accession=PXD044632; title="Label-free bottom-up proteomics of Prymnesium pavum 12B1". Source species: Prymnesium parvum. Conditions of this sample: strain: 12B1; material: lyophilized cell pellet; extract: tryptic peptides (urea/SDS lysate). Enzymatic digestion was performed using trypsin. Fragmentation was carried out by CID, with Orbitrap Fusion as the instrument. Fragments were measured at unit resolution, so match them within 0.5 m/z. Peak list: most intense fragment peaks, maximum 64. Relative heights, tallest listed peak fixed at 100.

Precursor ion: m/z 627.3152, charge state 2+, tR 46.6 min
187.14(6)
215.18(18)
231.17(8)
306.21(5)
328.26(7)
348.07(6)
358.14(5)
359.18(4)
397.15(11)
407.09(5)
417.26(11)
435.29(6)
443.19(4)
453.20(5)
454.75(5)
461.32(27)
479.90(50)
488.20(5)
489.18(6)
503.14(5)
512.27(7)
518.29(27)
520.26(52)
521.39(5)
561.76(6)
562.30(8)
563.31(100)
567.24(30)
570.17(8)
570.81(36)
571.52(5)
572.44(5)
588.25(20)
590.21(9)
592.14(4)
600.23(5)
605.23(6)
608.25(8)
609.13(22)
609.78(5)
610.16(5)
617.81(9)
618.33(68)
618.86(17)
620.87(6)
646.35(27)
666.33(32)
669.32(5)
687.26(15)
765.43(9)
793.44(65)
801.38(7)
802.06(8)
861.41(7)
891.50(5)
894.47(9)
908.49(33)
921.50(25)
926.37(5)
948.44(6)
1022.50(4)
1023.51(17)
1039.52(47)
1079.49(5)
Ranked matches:
1. LTMDFQTNKR (confidence 99%)
Modifications: none; Calculated mass: 1252.6234 Da; Precursor error: -6.0 ppm; Share of listed intensity explained: 48%; Cleavages seen: 8 of 9; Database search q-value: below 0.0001; Neutral mass: 1252.616 Da
Ions assigned: precursor-H2O^2 at 618.33, y(6) at 793.44, y(8)^2 at 520.26, y(8) at 1039.52, y(9)^2 at 570.81, y(7) at 908.49, b(4) at 461.32, y(4) at 518.29, y(5) at 646.35, b(2) at 215.18, y(6)^2 at 397.15, y(3) at 417.26, b(5)-H2O at 590.21, b(5) at 608.25, b(3)-H2O at 328.26, a(2) at 187.14, y(7)-NH3 at 891.50, y(7)^2 at 454.75, b(9) at 1079.49, b(4)-H2O at 443.19, y(8)-NH3 at 1022.50